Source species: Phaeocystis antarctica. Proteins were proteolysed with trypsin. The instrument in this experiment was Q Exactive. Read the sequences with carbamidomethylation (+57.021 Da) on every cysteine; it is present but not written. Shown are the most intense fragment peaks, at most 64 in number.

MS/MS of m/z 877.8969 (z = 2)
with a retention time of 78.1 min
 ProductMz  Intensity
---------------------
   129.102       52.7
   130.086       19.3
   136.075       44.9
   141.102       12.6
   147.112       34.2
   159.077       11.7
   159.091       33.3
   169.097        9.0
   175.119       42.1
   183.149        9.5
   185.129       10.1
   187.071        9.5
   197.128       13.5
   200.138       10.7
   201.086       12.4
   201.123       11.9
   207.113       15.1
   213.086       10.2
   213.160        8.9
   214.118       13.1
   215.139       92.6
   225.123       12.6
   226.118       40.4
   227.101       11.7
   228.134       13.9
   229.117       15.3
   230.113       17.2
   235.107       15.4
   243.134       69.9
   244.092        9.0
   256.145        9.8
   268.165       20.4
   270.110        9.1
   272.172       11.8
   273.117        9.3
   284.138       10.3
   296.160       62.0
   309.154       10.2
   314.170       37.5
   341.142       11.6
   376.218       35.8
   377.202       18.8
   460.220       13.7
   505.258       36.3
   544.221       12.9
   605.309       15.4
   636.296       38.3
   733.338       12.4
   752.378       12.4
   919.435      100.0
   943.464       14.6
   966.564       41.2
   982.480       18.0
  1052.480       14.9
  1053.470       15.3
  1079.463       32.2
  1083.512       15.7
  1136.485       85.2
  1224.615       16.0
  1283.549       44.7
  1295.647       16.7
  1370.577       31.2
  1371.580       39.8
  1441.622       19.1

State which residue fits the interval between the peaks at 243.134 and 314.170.
Here the gap is 71.036, a match for alanine (A) with its residue mass of 71.037.

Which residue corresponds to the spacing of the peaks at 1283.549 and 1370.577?
Measured gap 87.028 versus residue mass 87.032: a match to serine (S).

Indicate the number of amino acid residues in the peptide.
16 amino acid residues.

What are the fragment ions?
129.102 -> y1-H2O; 130.086 -> y1-NH3; 147.112 -> y1; 159.077 -> internal AS; 159.091 -> imm. W; 185.129 -> internal LA; 200.138 -> y2-H2O; 201.086 -> internal EA; 201.123 -> y2-NH3; 207.113 -> internal SF-CO; 215.139 -> a2; 225.123 -> b2-H2O; 230.113 -> internal AAS; 235.107 -> internal SF; 243.134 -> b2; 256.145 -> internal PW-CO; 284.138 -> internal PW; 296.160 -> b3-H2O; 314.170 -> b3; 376.218 -> y4; 460.220 -> y8++; 505.258 -> y5; 544.221 -> internal PWME; 636.296 -> y6; 919.435 -> y8; 1079.463 -> y9; 1136.485 -> y10; 1283.549 -> y11; 1370.577 -> y12; 1371.580 -> y12 isotope; 1441.622 -> y13

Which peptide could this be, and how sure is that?
ELAASFGCPWMEASAK
Chance of being right: 99%

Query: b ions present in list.
b2 and b3.

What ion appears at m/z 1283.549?
It is y11 at m/z 1283.549: the last 11 residues (FGCPWMEASAK), charge 1+.

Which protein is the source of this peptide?
Ras-like protein (PANT1444_LOCUS12511, A0A7S0HL94), residues 145 to 160.